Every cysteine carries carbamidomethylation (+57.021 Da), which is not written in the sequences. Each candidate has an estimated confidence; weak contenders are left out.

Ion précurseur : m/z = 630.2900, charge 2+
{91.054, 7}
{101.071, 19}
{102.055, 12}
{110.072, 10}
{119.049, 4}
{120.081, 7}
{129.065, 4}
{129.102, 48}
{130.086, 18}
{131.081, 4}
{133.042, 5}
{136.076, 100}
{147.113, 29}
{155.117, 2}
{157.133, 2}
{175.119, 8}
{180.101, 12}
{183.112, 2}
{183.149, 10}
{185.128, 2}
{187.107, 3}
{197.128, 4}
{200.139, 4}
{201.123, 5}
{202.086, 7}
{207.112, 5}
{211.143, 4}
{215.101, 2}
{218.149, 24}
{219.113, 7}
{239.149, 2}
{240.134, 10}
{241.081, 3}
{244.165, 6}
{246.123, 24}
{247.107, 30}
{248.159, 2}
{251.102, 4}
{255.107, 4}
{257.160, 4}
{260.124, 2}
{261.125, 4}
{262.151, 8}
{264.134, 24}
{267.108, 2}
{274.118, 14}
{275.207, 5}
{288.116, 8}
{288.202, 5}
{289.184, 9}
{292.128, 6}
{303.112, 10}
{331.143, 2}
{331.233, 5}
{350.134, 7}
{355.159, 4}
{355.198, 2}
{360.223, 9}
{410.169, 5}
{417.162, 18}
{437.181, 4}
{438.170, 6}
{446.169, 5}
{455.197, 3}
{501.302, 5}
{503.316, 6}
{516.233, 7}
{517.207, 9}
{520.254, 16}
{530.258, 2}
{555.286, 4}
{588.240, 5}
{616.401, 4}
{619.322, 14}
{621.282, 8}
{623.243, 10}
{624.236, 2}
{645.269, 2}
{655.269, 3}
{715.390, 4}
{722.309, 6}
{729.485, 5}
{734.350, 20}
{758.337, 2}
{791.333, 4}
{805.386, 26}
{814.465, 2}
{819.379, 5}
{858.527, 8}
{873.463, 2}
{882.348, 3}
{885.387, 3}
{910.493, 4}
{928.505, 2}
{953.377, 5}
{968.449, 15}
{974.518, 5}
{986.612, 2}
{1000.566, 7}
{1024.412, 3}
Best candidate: QYYADVCAAAK (very strong)
Modifications: only the fixed ones
Formula: C55H82N14O18S
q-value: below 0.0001
Source protein: long-chain-fatty-acid--CoA ligase (MEDL_51885, A0A8S3UBC2)
Position in protein: 362-372
Observed mass: 1258.565 Da
Residues the ladder does not order: Q1-Y2
Interpreted peaks: 147.113 y1, 218.149 y2, 289.184 y3, 360.223 y4, 520.254 y5, 619.322 y6, 734.350 y7, 805.386 y8, 968.449 y9, 292.128 b2, 129.102 y1-H2O, 130.086 y1-NH3, 200.139 y2-H2O, 201.123 y2-NH3, 274.118 b2-H2O, 437.181 b3-H2O, 438.170 b3-NH3, 623.243 b5-H2O, 722.309 b6-H2O, 882.348 b7-H2O, 953.377 b8-H2O, 1024.412 b9-H2O, 101.071 a1, 264.134 a2, 621.282 precursor-H2O^2, 187.107 int. DV-CO, 215.101 int. DV, 303.112 int. CAA, 331.143 int. VCA, 350.134 int. YAD, 446.169 int. ADVC, 133.042 imm C(cam), 136.076 imm Y

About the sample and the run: The sample originates from Mytilus edulis. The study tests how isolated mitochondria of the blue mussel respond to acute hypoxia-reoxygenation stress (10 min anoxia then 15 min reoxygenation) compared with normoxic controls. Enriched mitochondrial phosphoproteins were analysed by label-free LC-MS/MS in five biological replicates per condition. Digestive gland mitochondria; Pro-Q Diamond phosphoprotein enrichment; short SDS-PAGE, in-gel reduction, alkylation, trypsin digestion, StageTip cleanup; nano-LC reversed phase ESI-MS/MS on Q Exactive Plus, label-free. Recorded for this sample: material: digestive gland mitochondria; extract: phosphoprotein enrichment; treatment: hypoxia-reoxygenation (10 min anoxia, 15 min reoxygenation). Digest: trypsin.